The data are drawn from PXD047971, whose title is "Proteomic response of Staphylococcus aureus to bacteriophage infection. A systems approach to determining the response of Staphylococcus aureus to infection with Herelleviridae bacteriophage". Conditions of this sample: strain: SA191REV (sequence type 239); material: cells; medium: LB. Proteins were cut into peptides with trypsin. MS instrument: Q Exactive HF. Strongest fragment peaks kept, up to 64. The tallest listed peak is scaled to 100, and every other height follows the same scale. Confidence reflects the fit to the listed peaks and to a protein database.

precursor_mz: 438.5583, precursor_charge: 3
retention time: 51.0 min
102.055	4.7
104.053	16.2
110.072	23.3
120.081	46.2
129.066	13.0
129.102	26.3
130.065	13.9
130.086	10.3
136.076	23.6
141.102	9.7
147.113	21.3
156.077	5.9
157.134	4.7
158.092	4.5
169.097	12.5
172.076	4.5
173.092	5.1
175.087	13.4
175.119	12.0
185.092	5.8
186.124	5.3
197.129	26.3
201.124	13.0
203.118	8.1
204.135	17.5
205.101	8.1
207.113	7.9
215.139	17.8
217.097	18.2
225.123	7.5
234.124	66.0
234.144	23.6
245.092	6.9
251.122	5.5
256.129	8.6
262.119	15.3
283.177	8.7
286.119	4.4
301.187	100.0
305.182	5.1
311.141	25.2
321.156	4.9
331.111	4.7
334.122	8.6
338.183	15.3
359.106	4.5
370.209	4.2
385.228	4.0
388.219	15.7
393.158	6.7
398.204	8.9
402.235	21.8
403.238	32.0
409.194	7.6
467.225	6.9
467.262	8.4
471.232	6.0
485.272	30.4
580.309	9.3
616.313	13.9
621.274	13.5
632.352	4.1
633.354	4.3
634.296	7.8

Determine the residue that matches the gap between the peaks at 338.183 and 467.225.
Taking the difference yields 129.042, in agreement with glutamate (E), residue mass 129.043.

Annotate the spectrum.
102.055: immonium E | 110.072: immonium H | 136.076: immonium Y | 158.092: y1-17 | 175.119: y1 | 205.101: b3^2 | 311.141: b5^2 | 321.156: y2-17 | 338.183: y2 | 409.194: b3 | 467.225: y3 | 580.309: y4 | 621.274: b5

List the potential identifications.
HRDPDILEYR
Certainty: secure
Lower-ranked matches: none close
Apparently also in the isolation window: NFMPSPGK/2 at m/z 439.22, with 147.113: y1 | 204.135: y2 | 262.119: b2 | 301.187: y3 | 388.219: y4 | 393.158: b3 | 485.272: y5 | 616.313: y6